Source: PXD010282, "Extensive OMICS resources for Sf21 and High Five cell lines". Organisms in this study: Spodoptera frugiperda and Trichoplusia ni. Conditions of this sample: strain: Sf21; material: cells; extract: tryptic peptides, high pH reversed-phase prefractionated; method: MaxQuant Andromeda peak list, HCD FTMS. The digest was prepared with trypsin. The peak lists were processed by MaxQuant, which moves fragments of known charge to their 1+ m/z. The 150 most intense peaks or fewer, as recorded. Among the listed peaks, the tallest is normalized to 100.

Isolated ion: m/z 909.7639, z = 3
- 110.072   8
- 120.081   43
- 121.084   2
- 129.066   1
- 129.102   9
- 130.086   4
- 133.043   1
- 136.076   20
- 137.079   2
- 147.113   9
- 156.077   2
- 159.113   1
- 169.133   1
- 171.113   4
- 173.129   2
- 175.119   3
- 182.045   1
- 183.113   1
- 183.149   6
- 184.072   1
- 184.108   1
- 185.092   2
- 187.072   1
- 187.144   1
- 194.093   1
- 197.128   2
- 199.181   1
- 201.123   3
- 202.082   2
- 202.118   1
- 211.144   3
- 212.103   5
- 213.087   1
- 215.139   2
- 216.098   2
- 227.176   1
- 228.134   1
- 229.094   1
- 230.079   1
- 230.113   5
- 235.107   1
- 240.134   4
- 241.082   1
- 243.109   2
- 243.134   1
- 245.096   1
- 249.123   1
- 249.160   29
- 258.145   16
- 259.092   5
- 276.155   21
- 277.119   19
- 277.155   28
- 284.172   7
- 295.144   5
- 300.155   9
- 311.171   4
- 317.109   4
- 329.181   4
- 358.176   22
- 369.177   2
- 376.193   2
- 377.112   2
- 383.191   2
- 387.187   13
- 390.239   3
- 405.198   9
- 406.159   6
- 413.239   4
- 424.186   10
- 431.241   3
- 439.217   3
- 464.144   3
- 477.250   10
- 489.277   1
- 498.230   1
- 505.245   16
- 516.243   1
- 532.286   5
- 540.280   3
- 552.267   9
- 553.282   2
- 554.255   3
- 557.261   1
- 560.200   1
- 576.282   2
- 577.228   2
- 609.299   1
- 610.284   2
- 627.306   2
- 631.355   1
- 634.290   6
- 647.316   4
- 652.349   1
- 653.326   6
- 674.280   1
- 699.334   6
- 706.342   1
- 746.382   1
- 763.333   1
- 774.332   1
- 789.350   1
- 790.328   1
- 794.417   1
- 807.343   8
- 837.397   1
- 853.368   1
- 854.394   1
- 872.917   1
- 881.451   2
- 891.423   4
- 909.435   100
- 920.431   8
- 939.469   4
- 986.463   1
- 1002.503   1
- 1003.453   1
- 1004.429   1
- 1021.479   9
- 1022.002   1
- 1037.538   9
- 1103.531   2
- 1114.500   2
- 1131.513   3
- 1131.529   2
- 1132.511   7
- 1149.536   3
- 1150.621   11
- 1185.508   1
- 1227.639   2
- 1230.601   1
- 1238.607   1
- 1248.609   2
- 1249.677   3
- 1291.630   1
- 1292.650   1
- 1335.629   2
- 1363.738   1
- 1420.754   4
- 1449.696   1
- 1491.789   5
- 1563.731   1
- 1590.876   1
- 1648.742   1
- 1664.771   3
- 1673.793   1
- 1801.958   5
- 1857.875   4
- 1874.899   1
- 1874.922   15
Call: LYLSNDM(+15.99)PITNNSVQTLC(+57.02)DTFHK
Certainty: 99%
Elemental formula: C117H183N31O40S2 | Monoisotopic mass: 2726.2680 Da | Backbone bonds with an ion: 17 of 22 | Measured neutral mass: 2726.270 Da | Order taken from the database: L1-Y2, S4-D6, P8-I9
Annotation:
110.072  immonium H
120.081  immonium F
121.084  immonium F isotope
129.102  y1-H2O
130.086  y1-NH3
133.043  immonium C(cam)
136.076  immonium Y
137.079  immonium Y isotope
147.113  y1
249.160  a2
277.155  b2
284.172  y2
311.171  int ITN-H2O
317.109  int SND
329.181  int ITN
377.112  int NDM(+15.99)
390.239  b3
431.241  y3
464.144  int SNDM(+15.99)
532.286  y4
540.280  int PITNN
627.306  int PITNNS
647.316  y5
706.342  b6
790.328  y6-NH3
807.343  y6
853.368  b7
920.431  y7
1021.479  y8
1131.529  y9-H2O
1132.511  y9-NH3
1149.536  y9
1230.601  y10-H2O
1248.609  y10
1335.629  y11
1563.731  y13
1664.771  y14
1857.875  y16-NH3
1874.922  y16